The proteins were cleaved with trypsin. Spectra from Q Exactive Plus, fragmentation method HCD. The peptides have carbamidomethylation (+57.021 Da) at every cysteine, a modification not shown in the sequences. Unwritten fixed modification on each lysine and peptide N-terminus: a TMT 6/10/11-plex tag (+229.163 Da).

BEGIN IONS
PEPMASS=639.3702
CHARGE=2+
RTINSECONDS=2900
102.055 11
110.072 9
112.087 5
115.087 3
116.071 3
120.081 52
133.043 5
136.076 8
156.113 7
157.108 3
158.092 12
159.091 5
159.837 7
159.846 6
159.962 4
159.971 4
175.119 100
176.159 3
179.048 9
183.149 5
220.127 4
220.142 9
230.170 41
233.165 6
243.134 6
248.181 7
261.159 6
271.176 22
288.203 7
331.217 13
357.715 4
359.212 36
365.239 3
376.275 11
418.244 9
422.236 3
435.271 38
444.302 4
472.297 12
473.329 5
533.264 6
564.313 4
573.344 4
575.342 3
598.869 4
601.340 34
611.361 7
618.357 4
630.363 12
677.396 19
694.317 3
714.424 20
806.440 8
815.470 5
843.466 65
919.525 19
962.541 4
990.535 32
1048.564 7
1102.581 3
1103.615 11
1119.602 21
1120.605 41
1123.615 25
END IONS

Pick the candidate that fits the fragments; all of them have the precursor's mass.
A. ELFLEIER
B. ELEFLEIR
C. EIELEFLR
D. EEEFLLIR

C, i.e. EIELEFLR. Match counts for b and y ions: 6 for A, 10 for B, 14 for C and 7 for D.

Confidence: 0.99
Peak labels:
102.055 immonium E
112.087 immonium R-NH3
120.081 immonium F
157.108 y1-H2O
158.092 y1-NH3
175.119 y1
230.170 cleaved tag
233.165 internal FL-CO
243.134 internal IE
261.159 internal FL
271.176 y2-NH3
288.203 y2
331.217 a1
359.212 b1
418.244 y3-NH3
435.271 y3
444.302 a2
472.297 b2
564.313 y4
573.344 a3
601.340 b3
630.363 p-H2O++
677.396 y5
714.424 b4
806.440 y6
815.470 a5
843.466 b5
919.525 y7
962.541 a6
990.535 b6
1103.615 b7